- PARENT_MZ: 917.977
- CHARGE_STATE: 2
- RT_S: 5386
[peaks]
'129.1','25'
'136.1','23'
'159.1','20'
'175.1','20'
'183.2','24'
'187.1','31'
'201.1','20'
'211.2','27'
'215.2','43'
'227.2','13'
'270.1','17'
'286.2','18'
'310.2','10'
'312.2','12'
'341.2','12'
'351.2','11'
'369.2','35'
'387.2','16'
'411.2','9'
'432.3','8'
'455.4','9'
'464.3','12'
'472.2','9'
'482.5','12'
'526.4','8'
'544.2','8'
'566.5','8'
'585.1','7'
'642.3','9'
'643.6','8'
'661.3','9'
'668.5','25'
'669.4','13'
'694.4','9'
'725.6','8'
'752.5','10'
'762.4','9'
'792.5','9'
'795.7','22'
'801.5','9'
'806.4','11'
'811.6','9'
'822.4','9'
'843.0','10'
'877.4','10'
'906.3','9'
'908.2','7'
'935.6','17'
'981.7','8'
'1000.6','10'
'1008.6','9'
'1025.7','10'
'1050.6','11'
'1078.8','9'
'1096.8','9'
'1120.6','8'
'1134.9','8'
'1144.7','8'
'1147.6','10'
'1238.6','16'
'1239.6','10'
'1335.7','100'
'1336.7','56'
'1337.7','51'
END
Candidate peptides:
- TLATLPGMDLQYVAWR (99%)
Molecular formula: C84H131N21O23S
Cleavages seen: 11 of 15
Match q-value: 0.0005
Precursor neutral mass: 1833.939 Da
Peak labels:
imm(Y) 136.1
imm(W) 159.1
y1 175.1
a2 187.1
b2 215.2
b3 286.2
b4-H2O 369.2
b4 387.2
y3 432.3
y11++ 668.5
y5 694.4
y6 822.4
y7 935.6
y8 1050.6
y10 1238.6
y10 iso1 1239.6
y11 1335.7
y11 iso1 1336.7

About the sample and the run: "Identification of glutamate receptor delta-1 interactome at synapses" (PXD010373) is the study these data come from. Sample source (organism): Mus musculus. For digestion, trypsin was used. The fragmentation method was HCD, and the measurements were made on Orbitrap Fusion Lumos. Expect fragment mass errors of up to 0.5 m/z.